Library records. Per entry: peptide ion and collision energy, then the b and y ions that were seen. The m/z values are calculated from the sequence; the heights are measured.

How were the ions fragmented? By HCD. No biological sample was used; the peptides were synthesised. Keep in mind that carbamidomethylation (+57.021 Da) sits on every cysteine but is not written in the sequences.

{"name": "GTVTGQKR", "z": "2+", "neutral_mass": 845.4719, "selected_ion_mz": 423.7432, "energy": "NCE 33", "mz": [159.08, 175.12, 244.65, 258.14, 295.17, 303.21, 344.71, 359.19, 395.23, 431.27, 488.29, 589.34, 688.41], "RelativeIntensity": [10, 15, 2, 1, 19, 3, 11, 3, 4, 5, 42, 100, 33], "ion": ["b2", "y1", "y4 2+", "b3", "y5 2+", "y2", "y6 2+", "b4", "y7 2+", "y3", "y4", "y5", "y6"]}

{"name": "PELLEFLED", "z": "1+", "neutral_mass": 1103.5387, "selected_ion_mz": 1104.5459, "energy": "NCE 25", "mz": [227.10, 340.19, 376.17, 453.27, 523.24, 582.31, 652.28, 729.38, 765.37, 842.47, 878.45, 971.51], "RelativeIntensity": [11, 48, 3, 32, 5, 67, 6, 100, 5, 59, 5, 54], "ion": ["b2", "b3", "y3", "b4", "y4", "b5", "y5", "b6", "y6", "b7", "y7", "b8"]}

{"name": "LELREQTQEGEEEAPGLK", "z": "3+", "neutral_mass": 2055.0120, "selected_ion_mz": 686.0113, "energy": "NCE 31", "mz": [147.11, 243.13, 260.20, 317.22, 356.22, 385.21, 414.27, 435.74, 485.31, 499.77, 512.32, 564.29, 592.80, 614.35, 641.36, 644.31, 708.34, 721.84, 743.39, 769.42, 850.91, 870.47, 872.44, 898.92, 907.45, 929.46, 955.46, 971.97, 998.53, 1058.50, 1127.57, 1184.59, 1186.56, 1287.61, 1313.63], "RelativeIntensity": [11, 35, 5, 8, 3, 4, 100, 8, 30, 5, 5, 6, 3, 19, 8, 1, 1, 2, 34, 26, 4, 23, 13, 10, 28, 49, 3, 8, 17, 26, 9, 7, 4, 1, 4], "ion": ["y1", "b2", "y2", "y3", "b3", "b6 2+", "y4", "b7 2+", "y5", "b8 2+", "b4", "b9 2+", "b10 2+", "y6", "b5", "y12 2+", "y13 2+", "b12 2+", "y7", "b6", "y15 2+", "b7", "y8", "b16 2+", "y16 2+", "y9", "b17 2+", "y17 2+", "b8", "y10", "b9", "b10", "y11", "y12", "b11"]}

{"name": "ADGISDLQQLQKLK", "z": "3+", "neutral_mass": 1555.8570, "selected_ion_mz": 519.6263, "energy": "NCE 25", "mz": [147.11, 187.07, 244.09, 260.20, 357.18, 499.82, 516.35, 557.33, 600.85, 629.43, 657.39, 685.90, 743.42, 757.49, 885.55], "RelativeIntensity": [2, 16, 6, 1, 2, 6, 1, 5, 100, 1, 8, 93, 31, 2, 1], "ion": ["y1", "b2", "b3", "y2", "b4", "y8 2+", "y4", "y9 2+", "y10 2+", "y5", "y11 2+", "y12 2+", "y13 2+", "y6", "y7"]}

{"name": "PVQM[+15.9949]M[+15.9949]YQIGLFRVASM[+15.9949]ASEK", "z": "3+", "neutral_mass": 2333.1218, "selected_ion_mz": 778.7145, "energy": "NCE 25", "mz": [147.11, 197.13, 325.19, 472.22, 656.34, 712.88, 776.91, 858.44, 931.96, 1005.48, 1069.51], "RelativeIntensity": [67, 67, 100, 33, 67, 33, 67, 33, 33, 100, 100], "ion": ["y1", "b2", "b3", "b4", "y12 2+", "y13 2+", "y14 2+", "y15 2+", "y16 2+", "y17 2+", "y18 2+"]}

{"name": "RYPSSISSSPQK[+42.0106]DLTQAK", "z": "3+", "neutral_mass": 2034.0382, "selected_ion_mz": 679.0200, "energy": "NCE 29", "mz": [147.11, 218.15, 320.17, 346.21, 352.69, 396.21, 423.24, 447.26, 487.27, 504.26, 535.80, 560.34, 579.31, 591.29, 675.37, 680.85, 704.37, 791.40, 845.47, 878.44, 965.47, 973.53, 1070.58, 1157.62, 1190.58, 1244.65, 1331.68], "RelativeIntensity": [9, 9, 4, 4, 7, 11, 2, 13, 2, 1, 100, 8, 14, 28, 24, 3, 23, 17, 23, 13, 49, 8, 47, 4, 3, 2, 3], "ion": ["y1", "y2", "b2", "y3", "b6 2+", "b7 2+", "y7 2+", "y4", "y8 2+", "b4", "y9 2+", "y5", "y10 2+", "b5", "y6", "b12 2+", "b6", "b7", "y7", "b8", "b9", "y8", "y9", "y10", "b11", "y11", "y12"]}

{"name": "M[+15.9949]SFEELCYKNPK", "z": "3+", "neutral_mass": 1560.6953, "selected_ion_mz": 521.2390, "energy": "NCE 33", "mz": [147.11, 235.07, 244.17, 325.19, 358.21, 382.14, 405.20, 461.74, 486.30, 511.19, 526.27, 590.79, 640.23, 649.37, 664.32, 707.84, 809.40, 922.48, 1051.52, 1180.57], "RelativeIntensity": [15, 27, 48, 6, 32, 7, 30, 39, 22, 3, 50, 100, 6, 47, 53, 30, 61, 22, 20, 8], "ion": ["y1", "b2", "y2", "y5 2+", "y3", "b3", "y6 2+", "y7 2+", "y4", "b4", "y8 2+", "y9 2+", "b5", "y5", "y10 2+", "y11 2+", "y6", "y7", "y8", "y9"]}

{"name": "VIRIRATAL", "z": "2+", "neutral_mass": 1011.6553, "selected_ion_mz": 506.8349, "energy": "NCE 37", "mz": [132.10, 203.14, 213.16, 304.19, 319.73, 355.25, 369.26, 400.76, 405.77, 441.29, 457.30, 482.34, 531.32, 644.41, 800.51], "RelativeIntensity": [100, 56, 44, 5, 76, 12, 41, 46, 29, 37, 27, 10, 51, 95, 12], "ion": ["y1", "y2", "b2", "y3", "b5 2+", "b6 2+", "b3", "y7 2+", "b7 2+", "b8 2+", "y8 2+", "b4", "y5", "y6", "y7"]}

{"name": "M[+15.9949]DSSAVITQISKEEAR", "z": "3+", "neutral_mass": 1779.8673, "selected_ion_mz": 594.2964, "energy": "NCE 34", "mz": [175.12, 246.16, 263.07, 350.10, 375.20, 480.76, 504.24, 531.28, 587.82, 632.34, 637.36, 672.88, 716.39, 719.37, 759.91, 817.42, 832.45, 960.51, 1061.56, 1174.64], "RelativeIntensity": [36, 9, 57, 7, 12, 23, 33, 57, 65, 25, 36, 27, 38, 100, 34, 12, 59, 39, 89, 48], "ion": ["y1", "y2", "b2", "b3", "y3", "y8 2+", "y4", "y9 2+", "y10 2+", "y5", "y11 2+", "y12 2+", "y13 2+", "y6", "y14 2+", "y15 2+", "y7", "y8", "y9", "y10"]}

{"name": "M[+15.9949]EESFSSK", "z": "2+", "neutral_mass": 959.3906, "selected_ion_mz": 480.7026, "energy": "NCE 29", "mz": [147.11, 234.14, 277.09, 321.18, 406.13, 468.25, 493.16, 555.28, 684.32, 813.36], "RelativeIntensity": [40, 36, 34, 50, 17, 24, 2, 82, 100, 45], "ion": ["y1", "y2", "b2", "y3", "b3", "y4", "b4", "y5", "y6", "y7"]}

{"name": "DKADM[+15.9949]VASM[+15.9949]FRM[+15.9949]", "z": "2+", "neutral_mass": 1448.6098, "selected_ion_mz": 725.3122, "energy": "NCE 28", "mz": [244.13, 315.17, 322.15, 430.19, 469.22, 577.23, 616.26, 642.79, 667.80, 676.30, 703.29, 747.33, 774.33, 873.40, 1020.43, 1135.46, 1206.50], "RelativeIntensity": [55, 45, 9, 64, 18, 18, 9, 27, 36, 36, 64, 18, 100, 27, 27, 36, 45], "ion": ["b2", "b3", "y2", "b4", "y3", "b5", "y4", "b11 2+", "y11 2+", "b6", "y5", "b7", "y6", "y7", "y8", "y9", "y10"]}

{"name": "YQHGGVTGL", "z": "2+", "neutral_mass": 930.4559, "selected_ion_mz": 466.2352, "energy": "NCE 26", "mz": [132.10, 189.12, 290.17, 292.13, 372.18, 429.19, 486.21, 543.23, 640.34, 642.30, 743.35, 800.37], "RelativeIntensity": [52, 100, 38, 4, 8, 15, 5, 13, 6, 69, 51, 56], "ion": ["y1", "y2", "y3", "b2", "b7 2+", "b3", "b4", "b5", "y7", "b6", "b7", "b8"]}

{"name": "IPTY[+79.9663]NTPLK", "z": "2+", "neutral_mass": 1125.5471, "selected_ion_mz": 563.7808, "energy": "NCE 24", "mz": [147.11, 211.14, 357.25, 458.71, 507.24, 770.31, 815.37, 916.42, 980.45, 1013.47], "RelativeIntensity": [2, 2, 1, 3, 100, 1, 2, 7, 2, 6], "ion": ["y1", "b2", "y3", "y7 2+", "y8 2+", "b6", "y6", "y7", "b8", "y8"]}